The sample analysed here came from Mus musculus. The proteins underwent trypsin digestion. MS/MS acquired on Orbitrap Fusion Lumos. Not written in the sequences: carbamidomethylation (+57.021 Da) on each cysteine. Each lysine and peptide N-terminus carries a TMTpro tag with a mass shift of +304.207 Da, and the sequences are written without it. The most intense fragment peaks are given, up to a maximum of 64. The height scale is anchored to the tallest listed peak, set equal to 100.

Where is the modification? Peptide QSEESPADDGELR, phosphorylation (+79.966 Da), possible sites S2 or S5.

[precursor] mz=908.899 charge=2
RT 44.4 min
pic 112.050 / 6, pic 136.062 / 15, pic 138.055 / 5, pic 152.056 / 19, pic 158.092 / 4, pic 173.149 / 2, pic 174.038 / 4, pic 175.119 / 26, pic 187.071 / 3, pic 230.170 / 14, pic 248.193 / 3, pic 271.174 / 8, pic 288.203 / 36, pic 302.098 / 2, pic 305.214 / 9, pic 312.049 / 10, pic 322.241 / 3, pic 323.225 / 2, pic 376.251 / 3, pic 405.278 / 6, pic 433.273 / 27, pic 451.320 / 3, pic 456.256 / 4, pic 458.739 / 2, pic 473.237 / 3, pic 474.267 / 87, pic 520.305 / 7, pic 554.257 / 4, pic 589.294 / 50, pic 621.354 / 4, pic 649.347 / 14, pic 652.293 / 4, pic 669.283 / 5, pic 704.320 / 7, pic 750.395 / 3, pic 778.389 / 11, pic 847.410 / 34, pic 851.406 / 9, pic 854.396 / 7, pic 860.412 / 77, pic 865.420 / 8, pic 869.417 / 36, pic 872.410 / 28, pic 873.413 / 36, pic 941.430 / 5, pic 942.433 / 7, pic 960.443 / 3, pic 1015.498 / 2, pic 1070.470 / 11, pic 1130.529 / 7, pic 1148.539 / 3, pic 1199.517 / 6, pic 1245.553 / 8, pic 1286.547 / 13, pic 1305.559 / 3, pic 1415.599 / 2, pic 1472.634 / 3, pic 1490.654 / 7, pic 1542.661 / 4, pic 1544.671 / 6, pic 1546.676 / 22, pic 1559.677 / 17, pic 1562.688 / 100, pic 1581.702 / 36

The evidence from b2 at 520.305, b3 at 649.347 and b4 at 778.389 fits S5 and not S2. The residue carrying it is S5: QSEES[+79.9663]PADDGELR.

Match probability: 99%
Assigned peaks:
158.09  y1-NH3
175.12  y1
187.07  internal AD
271.17  y2-NH3
288.20  y2
302.10  internal ADD
305.21  cleaved tag
405.28  a1
433.27  b1
456.26  y4-H2O
474.27  y4
520.31  b2
589.29  y5
621.35  a3
649.35  b3
704.32  y6
750.40  a4
778.39  b4
847.41  b5-H3PO4
854.40  y8-H2O
872.41  y8
941.43  y9-H3PO4
1015.50  b7-H3PO4
1070.47  y10-H3PO4
1130.53  b8-H3PO4
1199.52  y11-H3PO4
1245.55  b9-H3PO4
1286.55  y12-H3PO4